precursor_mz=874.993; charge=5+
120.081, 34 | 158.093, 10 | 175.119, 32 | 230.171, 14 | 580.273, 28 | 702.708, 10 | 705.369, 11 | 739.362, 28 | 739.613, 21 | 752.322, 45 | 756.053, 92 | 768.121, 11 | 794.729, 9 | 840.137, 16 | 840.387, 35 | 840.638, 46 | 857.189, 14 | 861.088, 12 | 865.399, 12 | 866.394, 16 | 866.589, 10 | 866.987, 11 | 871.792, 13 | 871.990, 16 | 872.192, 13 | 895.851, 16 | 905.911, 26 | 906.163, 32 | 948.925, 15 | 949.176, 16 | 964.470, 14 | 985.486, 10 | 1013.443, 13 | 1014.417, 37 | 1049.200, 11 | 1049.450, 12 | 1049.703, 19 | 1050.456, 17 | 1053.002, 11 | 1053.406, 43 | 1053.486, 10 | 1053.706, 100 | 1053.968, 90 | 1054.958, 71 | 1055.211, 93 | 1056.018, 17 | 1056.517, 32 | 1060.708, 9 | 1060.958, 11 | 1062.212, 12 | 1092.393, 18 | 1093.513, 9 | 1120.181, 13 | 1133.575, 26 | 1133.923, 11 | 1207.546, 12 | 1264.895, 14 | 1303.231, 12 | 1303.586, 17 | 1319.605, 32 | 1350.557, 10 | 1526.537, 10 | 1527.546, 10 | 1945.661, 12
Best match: [+304.2071]-C[+57.0215]DGDFDC[+57.0215]EDRTDEAN[+0.9840]C[+57.0215]PTK[+304.2071]RPEEVC[+57.0215]GPTQFR
Confidence: 0.85
Runners-up: [+304.2071]-C[+57.0215]DGDFDC[+57.0215]EDRTDEANC[+57.0215]PTK[+304.2071]RPEEVC[+57.0215]GPTQFR picked at isotope +1 0.05
Formula: C166[13C]14H278N48[15N]4O66S4 | Calculated monoisotopic mass: 4369.9230 Da | Share of listed intensity explained: 31% | Bonds covered: 12 of 30 | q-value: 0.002 | Organism: Homo sapiens | Measured neutral mass: 4369.929 Da | Residues whose order the peaks leave open: C1-D2, G3-D4, F5-D6, C7-D12, E13-N15, P17-R20, P21-E22, G26-F30
Annotation, assuming the first: 756.053 (y16+++) | 752.322 (b4+) | 1053.406 (b15++) | 1014.417 (b6+) | 120.081 (imm. F) | 175.119 (y1+) | 1319.605 (y11+) | 580.273 (b2+) | 1133.575 (y16++) | 895.851 (b12++) | 964.470 (y8+) | 865.399 (y7+) | 861.088 (y19+++) | 705.369 (y6+) | 158.093 (y1-NH3+) | 702.708 (y15+++) | 1093.513 (y9+)

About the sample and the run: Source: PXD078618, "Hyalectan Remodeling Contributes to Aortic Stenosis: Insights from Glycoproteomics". Organism of origin: Homo sapiens. The peptides result from digestion with trypsin. Instrument: Orbitrap Ascend; fragmentation: HCD.